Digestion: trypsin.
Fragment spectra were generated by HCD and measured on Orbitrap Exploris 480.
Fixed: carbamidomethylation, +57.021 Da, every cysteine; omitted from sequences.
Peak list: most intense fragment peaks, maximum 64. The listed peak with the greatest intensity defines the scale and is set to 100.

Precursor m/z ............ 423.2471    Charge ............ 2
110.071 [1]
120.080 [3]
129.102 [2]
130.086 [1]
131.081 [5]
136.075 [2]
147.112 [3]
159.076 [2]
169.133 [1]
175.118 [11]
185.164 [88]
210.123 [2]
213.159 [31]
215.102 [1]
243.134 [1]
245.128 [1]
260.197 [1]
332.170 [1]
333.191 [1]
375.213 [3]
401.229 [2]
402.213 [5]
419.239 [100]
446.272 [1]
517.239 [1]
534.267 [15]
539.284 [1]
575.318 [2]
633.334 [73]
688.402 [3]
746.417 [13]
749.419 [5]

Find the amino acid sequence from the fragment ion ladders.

Since the precursor at m/z 423.2471 has charge 2+, its neutral mass is 844.480 Da.

Reading the y ions from the C-terminus, with water plus a proton (19.018) as the start:
y1 175.118: +156.100 = R
y3 419.239: +244.121 = a gap, perhaps F + P, or L/I + M
y4 534.267: +115.028 = D
y5 633.334: +99.067 = V
y6 746.417: +113.083 = L/I
MH+ exceeds the last y ion by 99.07, corresponding to V

Putting the steps together: VLVD[244.121]R. This is not a full sequence. Each L may be isoleucine.

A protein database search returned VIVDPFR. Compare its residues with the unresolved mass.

244.121 Da is PF, whose residues add up to 244.121.
The whole peptide comes to 844.481 Da, against 844.480 measured.

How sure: secure
Marked peaks: imm(F) 120.080, y1+ 175.118, a2+ 185.164, b2+ 213.159, int. VD 215.102, int. PF 245.128, y3-H2O+ 401.229, y3-NH3+ 402.213, y3+ 419.239, y4-NH3+ 517.239, y4+ 534.267, y5+ 633.334, y6+ 746.417